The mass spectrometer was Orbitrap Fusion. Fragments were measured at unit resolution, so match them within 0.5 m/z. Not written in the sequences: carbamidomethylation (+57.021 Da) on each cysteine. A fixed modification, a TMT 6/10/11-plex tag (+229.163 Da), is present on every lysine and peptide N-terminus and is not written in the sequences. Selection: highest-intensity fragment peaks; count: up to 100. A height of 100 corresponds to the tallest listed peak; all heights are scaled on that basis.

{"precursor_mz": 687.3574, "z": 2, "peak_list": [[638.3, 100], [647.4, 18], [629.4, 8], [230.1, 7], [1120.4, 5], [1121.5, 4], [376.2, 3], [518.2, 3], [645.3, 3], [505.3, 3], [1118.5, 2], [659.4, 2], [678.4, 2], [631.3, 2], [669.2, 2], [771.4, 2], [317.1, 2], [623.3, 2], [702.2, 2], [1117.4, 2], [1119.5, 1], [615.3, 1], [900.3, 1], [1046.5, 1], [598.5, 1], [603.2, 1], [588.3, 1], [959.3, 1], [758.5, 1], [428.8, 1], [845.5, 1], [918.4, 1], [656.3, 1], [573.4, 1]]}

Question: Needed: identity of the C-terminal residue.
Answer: K, that is, lysine.

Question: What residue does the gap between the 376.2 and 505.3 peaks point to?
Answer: gap=129.1; residue=glutamate (E); residue mass=129.0

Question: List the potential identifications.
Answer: SNSLAS[Phospho]EK
Confidence: 99%

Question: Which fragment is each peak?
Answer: 376.2 = y1, 505.3 = y2, 518.2 = b3, 631.3 = b4, 638.3 = p-H3PO4²⁺, 645.3 = y4-H3PO4, 678.4 = p-H2O²⁺, 771.4 = b6-H3PO4

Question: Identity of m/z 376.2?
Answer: The ion at m/z 376.2 is y1, corresponding to the last residue (K), charge 1+.

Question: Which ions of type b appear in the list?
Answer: b3 and b4.

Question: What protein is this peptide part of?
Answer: TBC1 domain family member 4 (TBC1D4, O60343), residues 595 to 602.

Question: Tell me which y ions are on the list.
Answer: y1 and y2.